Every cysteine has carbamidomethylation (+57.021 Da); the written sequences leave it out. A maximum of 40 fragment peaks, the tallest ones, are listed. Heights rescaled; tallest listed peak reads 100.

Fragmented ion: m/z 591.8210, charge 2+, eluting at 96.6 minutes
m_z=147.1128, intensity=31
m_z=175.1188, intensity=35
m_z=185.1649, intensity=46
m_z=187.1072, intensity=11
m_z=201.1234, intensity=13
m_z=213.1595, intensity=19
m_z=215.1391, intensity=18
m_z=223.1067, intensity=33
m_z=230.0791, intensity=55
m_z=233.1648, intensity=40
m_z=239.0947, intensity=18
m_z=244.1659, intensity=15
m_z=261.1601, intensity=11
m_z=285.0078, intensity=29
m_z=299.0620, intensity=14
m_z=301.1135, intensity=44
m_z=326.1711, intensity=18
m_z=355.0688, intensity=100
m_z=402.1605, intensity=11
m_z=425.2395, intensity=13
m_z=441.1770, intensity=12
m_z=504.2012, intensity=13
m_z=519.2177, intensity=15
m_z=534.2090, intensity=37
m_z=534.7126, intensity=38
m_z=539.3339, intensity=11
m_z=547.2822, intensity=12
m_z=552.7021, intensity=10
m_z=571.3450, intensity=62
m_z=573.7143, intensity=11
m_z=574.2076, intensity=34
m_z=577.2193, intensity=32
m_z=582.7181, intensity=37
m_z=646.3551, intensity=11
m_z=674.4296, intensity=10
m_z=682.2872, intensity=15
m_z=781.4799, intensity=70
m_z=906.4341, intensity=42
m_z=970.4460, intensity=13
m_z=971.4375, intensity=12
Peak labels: 147.1128 (y1 +K), 571.3450 (y5), 781.4799 (y7 +PL), 230.0791 (b2 +ND), 301.1135 (b3 +A), 402.1605 (b4 +T), 326.1711 (LPD internal), 425.2395 (PDLV internal)
Possible peptides: {"NDATPLPDLVK": 0.98}
Molecular formula: C52H87N13O18; Calculated mass: 1181.6292 Da; Precursor mass error: -1.5 ppm; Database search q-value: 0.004; Protein: HPt domain-containing protein (Bd0301, Q6MR00); Protein positions: 77-87; Taxon: Bdellovibrio bacteriovorus; Order not shown by the fragments: N1-D2, P5-L6, P7-V10

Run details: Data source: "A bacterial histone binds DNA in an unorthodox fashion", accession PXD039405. Recorded for this sample: organism: Bdellovibrio bacteriovorus; material: cells; extract: whole cell extract; method: Q Exactive, HCD, 120 min gradient. Digestion was done with trypsin. Acquired with HCD fragmentation.